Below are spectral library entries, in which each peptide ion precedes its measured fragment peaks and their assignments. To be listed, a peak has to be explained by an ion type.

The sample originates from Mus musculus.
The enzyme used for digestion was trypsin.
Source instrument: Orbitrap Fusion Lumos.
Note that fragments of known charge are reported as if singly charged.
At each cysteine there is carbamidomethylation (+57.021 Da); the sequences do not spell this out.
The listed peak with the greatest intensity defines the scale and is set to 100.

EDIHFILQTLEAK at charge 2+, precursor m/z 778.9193
1097.555=23.8 b(9)
1062.621=100.0 y(9)
915.551=48.4 y(8)
868.458=41.6 b(7)
802.471=48.6 y(7)
769.909=27.1 parent-H2O(2+)
755.371=46.2 b(6)
689.386=24.7 y(6)
656.884=26.7 y(11)(2+)
642.289=28.6 b(5)
624.280=32.5 b(5)-H2O
600.348=79.7 y(10)(2+)
495.222=31.2 b(4)
467.225=21.2 a(4)
329.184=26.6 y(3)-H2O
218.150=40.7 y(2)
201.123=26.1 y(2)-NH3
200.141=22.4 y(2)-H2O
147.113=38.8 y(1)
ID confidence: confident, 99%